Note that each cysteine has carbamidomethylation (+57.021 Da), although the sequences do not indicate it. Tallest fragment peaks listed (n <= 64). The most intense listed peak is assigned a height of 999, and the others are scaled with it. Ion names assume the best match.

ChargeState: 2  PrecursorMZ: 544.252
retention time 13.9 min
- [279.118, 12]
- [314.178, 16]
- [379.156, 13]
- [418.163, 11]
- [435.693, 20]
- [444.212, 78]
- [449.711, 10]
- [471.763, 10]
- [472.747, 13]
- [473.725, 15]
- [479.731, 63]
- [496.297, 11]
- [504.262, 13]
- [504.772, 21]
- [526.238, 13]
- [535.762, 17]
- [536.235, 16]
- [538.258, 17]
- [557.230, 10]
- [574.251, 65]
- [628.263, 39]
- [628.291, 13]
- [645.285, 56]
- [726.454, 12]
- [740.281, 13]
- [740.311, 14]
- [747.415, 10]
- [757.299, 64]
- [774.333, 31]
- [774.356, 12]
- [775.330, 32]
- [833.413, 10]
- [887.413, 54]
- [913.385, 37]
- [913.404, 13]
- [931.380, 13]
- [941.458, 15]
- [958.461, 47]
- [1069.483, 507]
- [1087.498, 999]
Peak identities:
ion	m/z
y_3 +Y(ph)RR	574.251
y_4 +A	645.285
y_5 +E	774.333
y_6 +L	887.413
y_6++	444.212
y_7 +A	958.461
y_7++	479.731
b_7	913.385
y_3-NH3	557.230
y_4-NH3	628.263
y_5-NH3	757.299
y_5-NH3++	379.156
prec	1087.498
Peptide: EALEAY(ph)RR
Confidence: confident, 99%
Runners-up: n/a
PTMs: phosphorylation on Y6
Theoretical neutral mass: 1086.4859 Da
Intensity explained: 64%
Backbone bonds with an ion: 6 of 7
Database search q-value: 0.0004
Source protein: DNA polymerase epsilon subunit 3 (POLE3, Q9NRF9)
Position in protein: 87-94

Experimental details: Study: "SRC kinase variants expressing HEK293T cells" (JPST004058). The material is from Homo sapiens. The sample: strain: HEK293T; material: cell lysate; extract: TiO2 phosphopeptide enrichment. Enzymatic digestion was performed using trypsin.